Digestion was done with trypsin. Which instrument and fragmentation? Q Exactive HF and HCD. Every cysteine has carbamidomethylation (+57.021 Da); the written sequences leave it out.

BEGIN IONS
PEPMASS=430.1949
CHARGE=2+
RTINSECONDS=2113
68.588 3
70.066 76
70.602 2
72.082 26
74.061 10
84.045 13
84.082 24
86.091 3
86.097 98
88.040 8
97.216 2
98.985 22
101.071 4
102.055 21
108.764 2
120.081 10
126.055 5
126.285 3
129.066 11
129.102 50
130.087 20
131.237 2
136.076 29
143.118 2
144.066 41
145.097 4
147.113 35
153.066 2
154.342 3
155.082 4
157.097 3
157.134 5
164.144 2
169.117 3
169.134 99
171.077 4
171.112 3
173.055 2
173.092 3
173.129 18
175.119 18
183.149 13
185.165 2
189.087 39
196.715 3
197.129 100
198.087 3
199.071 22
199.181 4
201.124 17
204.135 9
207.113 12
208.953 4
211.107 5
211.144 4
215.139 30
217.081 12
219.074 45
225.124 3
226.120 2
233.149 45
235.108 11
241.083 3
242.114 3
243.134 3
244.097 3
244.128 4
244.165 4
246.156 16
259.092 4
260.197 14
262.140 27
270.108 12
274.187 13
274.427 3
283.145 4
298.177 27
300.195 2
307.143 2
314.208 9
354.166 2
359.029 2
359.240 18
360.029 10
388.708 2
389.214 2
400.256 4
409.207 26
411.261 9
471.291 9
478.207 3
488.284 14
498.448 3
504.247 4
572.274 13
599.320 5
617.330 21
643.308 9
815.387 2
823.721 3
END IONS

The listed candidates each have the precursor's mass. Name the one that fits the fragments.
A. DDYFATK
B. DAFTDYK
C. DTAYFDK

Option C: DTAYFDK.

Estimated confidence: 98%
Fragment annotation: 74.061: immonium T; 84.082: immonium K-NH3; 88.040: a1; 120.081: immonium F; 129.102: y1-H2O; 130.087: y1-NH3; 136.076: immonium Y; 147.113: y1; 189.087: a2; 199.071: b2-H2O; 217.081: b2; 244.128: y2-H2O; 262.140: y2; 270.108: b3-H2O; 409.207: y3; 572.274: y4; 643.308: y5